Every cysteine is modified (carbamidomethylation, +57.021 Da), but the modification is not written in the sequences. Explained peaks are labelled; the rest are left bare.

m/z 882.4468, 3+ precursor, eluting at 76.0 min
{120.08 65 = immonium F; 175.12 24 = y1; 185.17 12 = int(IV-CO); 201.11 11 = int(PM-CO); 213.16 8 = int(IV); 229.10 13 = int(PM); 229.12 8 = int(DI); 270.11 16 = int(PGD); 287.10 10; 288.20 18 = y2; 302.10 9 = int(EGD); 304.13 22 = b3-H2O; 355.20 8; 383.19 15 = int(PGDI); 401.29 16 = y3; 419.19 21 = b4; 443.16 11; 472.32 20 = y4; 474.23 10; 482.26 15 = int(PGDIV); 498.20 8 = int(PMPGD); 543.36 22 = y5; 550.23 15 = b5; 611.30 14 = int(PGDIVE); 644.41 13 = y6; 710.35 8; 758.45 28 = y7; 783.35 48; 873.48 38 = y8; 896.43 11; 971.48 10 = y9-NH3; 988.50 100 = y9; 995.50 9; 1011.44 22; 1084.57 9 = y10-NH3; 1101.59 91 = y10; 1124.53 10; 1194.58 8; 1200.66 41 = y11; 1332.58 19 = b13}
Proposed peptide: SSFPMPGDIVEGDIVLDDNTAALLR (0.99)
Molecular formula: C115H185N29O40S; Bond coverage: 14 of 24; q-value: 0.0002; Protein match: Metalloendopeptidase (LOC116290089, A0A6P8HBG8)

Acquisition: Species sampled: Actinia fragacea. Experimental condition: extract: SDT buffer protein extract, trypsin digest. Peptides were produced with trypsin as the protease. Data were collected with HCD fragmentation on Q Exactive HF.